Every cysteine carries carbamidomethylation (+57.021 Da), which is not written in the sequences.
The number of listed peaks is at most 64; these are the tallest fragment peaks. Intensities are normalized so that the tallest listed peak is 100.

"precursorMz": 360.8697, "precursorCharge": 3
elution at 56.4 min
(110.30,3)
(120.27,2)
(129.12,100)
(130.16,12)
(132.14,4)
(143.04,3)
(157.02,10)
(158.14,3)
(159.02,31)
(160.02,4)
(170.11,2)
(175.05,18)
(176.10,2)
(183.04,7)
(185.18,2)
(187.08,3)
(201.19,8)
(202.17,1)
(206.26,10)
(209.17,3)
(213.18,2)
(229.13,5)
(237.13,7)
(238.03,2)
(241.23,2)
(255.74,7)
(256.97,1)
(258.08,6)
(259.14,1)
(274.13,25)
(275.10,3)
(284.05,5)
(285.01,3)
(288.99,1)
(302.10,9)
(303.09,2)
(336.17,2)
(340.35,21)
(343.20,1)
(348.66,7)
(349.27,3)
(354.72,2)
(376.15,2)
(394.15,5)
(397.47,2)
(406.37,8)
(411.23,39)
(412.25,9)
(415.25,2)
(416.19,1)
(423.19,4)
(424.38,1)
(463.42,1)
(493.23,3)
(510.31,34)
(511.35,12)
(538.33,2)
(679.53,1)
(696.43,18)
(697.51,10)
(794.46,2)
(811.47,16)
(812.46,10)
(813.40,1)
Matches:
- GVIDWVHVR	0.99
Molecular formula: C50H77N15O12 | Calculated mass: 1079.5876 Da | Precursor mass error: -0.3 ppm | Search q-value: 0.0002 | Source protein: Pyruvate dehydrogenase [ubiquinone] (poxB, A0AAX3WMM7) | Residues: 41-49 | Species: Methylorubrum extorquens | Order not shown by the fragments: G1-V2
Fragment ions:
(110.30,3) = ?
(120.27,2) = ?
(129.12,100) = a2
(130.16,12) = ?
(132.14,4) = ?
(143.04,3) = ?
(157.02,10) = b2
(158.14,3) = ?
(159.02,31) = imm. W
(160.02,4) = ?
(170.11,2) = ?
(175.05,18) = y1
(176.10,2) = ?
(183.04,7) = ?
(185.18,2) = ?
(187.08,3) = ?
(201.19,8) = ?
(202.17,1) = ?
(206.26,10) = y3^2+
(209.17,3) = ?
(213.18,2) = ?
(229.13,5) = ?
(237.13,7) = ?
(238.03,2) = ?
(241.23,2) = ?
(255.74,7) = y4^2+
(256.97,1) = ?
(258.08,6) = ?
(259.14,1) = ?
(274.13,25) = y2
(275.10,3) = ?
(284.05,5) = ?
(285.01,3) = ?
(288.99,1) = ?
(302.10,9) = ?
(303.09,2) = ?
(336.17,2) = ?
(340.35,21) = ?
(343.20,1) = ?
(348.66,7) = y5^2+
(349.27,3) = ?
(354.72,2) = ?
(376.15,2) = ?
(394.15,5) = y3-NH3
(397.47,2) = ?
(406.37,8) = y6^2+
(411.23,39) = y3
(412.25,9) = y3 isotope
(415.25,2) = ?
(416.19,1) = ?
(423.19,4) = ?
(424.38,1) = ?
(463.42,1) = ?
(493.23,3) = y4-NH3
(510.31,34) = y4
(511.35,12) = y4 isotope
(538.33,2) = ?
(679.53,1) = ?
(696.43,18) = y5
(697.51,10) = y5 isotope
(794.46,2) = ?
(811.47,16) = y6
(812.46,10) = y6 isotope
(813.40,1) = ?

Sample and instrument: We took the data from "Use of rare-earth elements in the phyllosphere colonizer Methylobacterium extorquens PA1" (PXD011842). Organism: Methylorubrum extorquens PA1. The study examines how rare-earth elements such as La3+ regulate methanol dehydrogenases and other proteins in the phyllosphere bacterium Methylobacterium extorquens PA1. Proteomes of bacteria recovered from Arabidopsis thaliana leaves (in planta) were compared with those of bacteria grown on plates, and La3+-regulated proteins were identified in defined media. Experimental condition: strain: PA1; material: bacterial cells; setting: in planta (Arabidopsis thaliana phyllosphere). The enzyme used for digestion was trypsin. MS instrument: Orbitrap Fusion | fragmentation: HCD. Expect fragment mass errors of up to 0.5 m/z.